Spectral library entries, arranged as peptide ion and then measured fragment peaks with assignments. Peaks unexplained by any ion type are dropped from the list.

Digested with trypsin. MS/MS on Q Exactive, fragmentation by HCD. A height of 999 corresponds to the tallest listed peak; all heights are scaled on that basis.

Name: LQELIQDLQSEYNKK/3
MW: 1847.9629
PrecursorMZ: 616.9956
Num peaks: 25
101.071 438 immonium Q
129.102 239 y1-H2O
136.076 636 immonium Y
147.113 185 y1
215.139 440 int. EL-CO
225.123 576 b2-NH3
242.150 999 b2
243.132 492 int. EL
258.109 206 int. QE
354.167 193 b3-NH3
357.178 378 int. IQD
371.192 492 b3
389.251 222 y3
484.275 350 b4
552.315 336 y4
626.810 268 y10++
683.355 328 y11++
768.389 845 y6
804.416 188 y13++
879.425 322 y7-NH3
896.446 498 y7
1009.533 378 y8
1124.560 664 y9
1235.592 372 y10-NH3
1252.615 418 y10
Assignment confidence: 99%

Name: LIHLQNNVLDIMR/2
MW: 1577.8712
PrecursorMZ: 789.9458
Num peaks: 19
110.072 887 immonium H
175.119 213 y1
199.181 170 a2
223.156 294 int. IH-CO
251.151 534 int. IH
346.225 138 b3-H2O
364.234 999 b3
419.244 372 y3
477.322 152 b4
647.351 137 y5
668.346 126 y11-NH3++
676.860 853 y11++
860.463 135 y7
974.508 424 y8
1084.553 109 y9-H2O
1085.542 292 y9-NH3
1102.566 999 y9
1215.652 957 y10
1352.708 237 y11
Assignment confidence: 99%

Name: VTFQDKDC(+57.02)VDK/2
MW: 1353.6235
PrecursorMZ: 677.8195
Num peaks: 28
101.071 116 immonium Q
120.081 999 immonium F
129.102 341 y1-H2O
130.086 249 y1-NH3
147.113 391 y1
173.128 527 a2
183.113 164 b2-H2O
201.124 414 b2
221.128 319 int. TF-CO
249.124 120 int. TF
262.140 555 y2
276.134 212 int. FQ
330.182 154 b3-H2O
495.222 147 y8-H2O++
495.717 205 y8-NH3++
504.228 114 y8++
521.239 338 y4
577.763 623 y9++
618.256 120 y5-H2O
628.284 731 y10++
636.263 322 y5
764.360 351 y6
879.387 720 y7
989.433 184 y8-H2O
990.419 419 y8-NH3
1007.446 409 y8
1154.513 596 y9
1255.557 113 y10
Assignment confidence: 99%

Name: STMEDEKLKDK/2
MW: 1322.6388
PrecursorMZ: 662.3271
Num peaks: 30
104.053 999 immonium M
129.103 781 y1-H2O
130.087 285 y1-NH3
147.113 385 y1
161.092 601 a2
171.077 120 b2-H2O
189.087 722 b2
205.100 143 int. TM-CO
233.096 166 int. TM
244.130 130 y2-H2O
261.091 140 int. ME
262.140 665 y2
302.117 453 b3-H2O
372.225 121 y3-H2O
376.118 180 int. MED
390.234 394 y3
486.254 129 int. DEKL
493.763 125 y8-H2O++
559.281 111 y9-H2O++
568.286 723 y9++
618.811 259 y10++
631.413 237 y5
653.322 320 prec-H2O++
742.446 102 y6-H2O
760.460 395 y6
875.485 712 y7
934.413 232 b8
986.517 317 y8-H2O
1004.525 976 y8
1135.567 908 y9
Assignment confidence: 99%

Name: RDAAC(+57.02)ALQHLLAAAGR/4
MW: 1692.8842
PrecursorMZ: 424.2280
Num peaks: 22
110.072 774 immonium H
133.043 808 immonium C(cam)
175.119 373 y1
272.135 344 b2
303.177 441 y3
315.177 252 a3
343.171 701 b3
374.214 601 y4
379.211 322 int. LQH
386.216 445 a4
404.742 504 y8++
414.209 996 b4
445.252 999 y5
512.243 482 b9++
525.309 232 y10++
558.335 801 y6
568.782 374 b10++
574.241 402 b5
645.278 301 b6
671.420 797 y7
808.473 506 y8
886.417 553 b8
Assignment confidence: 99%